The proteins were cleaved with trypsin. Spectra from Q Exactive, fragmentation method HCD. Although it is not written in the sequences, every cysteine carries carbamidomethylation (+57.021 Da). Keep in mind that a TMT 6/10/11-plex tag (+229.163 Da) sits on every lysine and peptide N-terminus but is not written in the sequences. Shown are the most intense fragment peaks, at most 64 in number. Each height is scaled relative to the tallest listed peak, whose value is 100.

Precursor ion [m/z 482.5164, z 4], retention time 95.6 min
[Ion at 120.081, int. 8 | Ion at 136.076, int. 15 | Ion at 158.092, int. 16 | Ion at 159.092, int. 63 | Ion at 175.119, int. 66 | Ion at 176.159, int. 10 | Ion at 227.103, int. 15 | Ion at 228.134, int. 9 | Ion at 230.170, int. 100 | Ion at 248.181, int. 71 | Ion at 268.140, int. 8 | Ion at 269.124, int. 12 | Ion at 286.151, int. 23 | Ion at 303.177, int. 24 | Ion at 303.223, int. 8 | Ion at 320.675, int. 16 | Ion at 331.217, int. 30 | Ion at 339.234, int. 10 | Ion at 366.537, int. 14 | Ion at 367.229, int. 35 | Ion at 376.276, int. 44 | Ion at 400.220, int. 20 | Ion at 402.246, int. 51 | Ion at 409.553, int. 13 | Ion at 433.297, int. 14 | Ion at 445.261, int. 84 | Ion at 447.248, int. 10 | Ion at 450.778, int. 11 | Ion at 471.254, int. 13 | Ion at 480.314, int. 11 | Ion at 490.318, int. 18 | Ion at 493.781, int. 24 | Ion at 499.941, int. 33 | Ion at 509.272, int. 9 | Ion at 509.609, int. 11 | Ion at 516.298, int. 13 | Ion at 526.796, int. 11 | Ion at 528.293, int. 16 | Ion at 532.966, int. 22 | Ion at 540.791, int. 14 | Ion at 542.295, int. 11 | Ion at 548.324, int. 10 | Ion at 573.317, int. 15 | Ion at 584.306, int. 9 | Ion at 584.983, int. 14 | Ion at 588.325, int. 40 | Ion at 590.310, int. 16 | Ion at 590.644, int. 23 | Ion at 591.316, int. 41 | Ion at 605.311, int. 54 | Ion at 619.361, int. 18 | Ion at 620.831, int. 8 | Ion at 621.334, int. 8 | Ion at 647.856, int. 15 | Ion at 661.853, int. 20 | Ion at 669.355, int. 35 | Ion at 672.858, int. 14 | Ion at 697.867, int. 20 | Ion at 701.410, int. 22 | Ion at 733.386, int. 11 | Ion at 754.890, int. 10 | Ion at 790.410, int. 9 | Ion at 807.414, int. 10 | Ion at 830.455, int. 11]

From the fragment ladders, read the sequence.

Since the precursor at m/z 482.5164 has charge 4+, its neutral mass is 1926.036 Da.

y series from the C-terminal end, starting value H2O + H+ (19.018):
y1 175.119: +156.101 = R
y2 303.177: +128.058 = Q
y3 402.246: +99.069 = V
y4 588.325: +186.079 = W
y5 701.410: +113.085 = L/I
y6 830.455: +129.045 = E
Step from the final y ion to the whole peptide (MH+): 1096.59 = an unassigned stretch

Here is the b series, read from the N-terminus and starting from a proton (1.007):
b1 331.217: +330.210 = T with the terminal +229.16
b2 445.261: +114.044 = N
b3 516.298: +71.037 = A
b4 573.317: +57.019 = G

b 573.317 plus y 830.455 differs from the neutral mass plus two protons by 524.28 = an unassigned stretch

Reading, N- to C-terminus: TNAG<gap 524.28>ELWVQR (unresolved stretches are given as masses). Read L as L or I.

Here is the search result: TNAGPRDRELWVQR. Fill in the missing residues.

PRDR accounts for the 524.28 gap (calc. 524.282).
Whole peptide: calculated 1926.039 Da, measured 1926.036.

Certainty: near certain
Fragment assignments: y1-NH3+ at 158.092, imm. W at 159.092, y1+ at 175.119, internal-VQ at 228.134, cleaved tag at 230.170, y2-NH3+ at 286.151, y2+ at 303.177, a1+ at 303.223, b1+ at 331.217, b8+++ at 366.537, y3+ at 402.246, b9+++ at 409.553, b2+ at 445.261, b10+++ at 447.248, b7++ at 471.254, y7++ at 493.781, b11+++ at 509.272, b11+++ isotope at 509.609, b3+ at 516.298, b8-NH3++ at 540.791, b12+++ at 542.295, b4+ at 573.317, b13+++ at 584.983, y4+ at 588.325, b9-NH3++ at 605.311, y9-NH3++ at 620.831, y9-NH3++ isotope at 621.334, b10-NH3++ at 661.853, y10-NH3++ at 669.355, y11-NH3++ at 697.867, y5+ at 701.410, y12-NH3++ at 733.386, b11-NH3++ at 754.890, y13-NH3++ at 790.410, y6+ at 830.455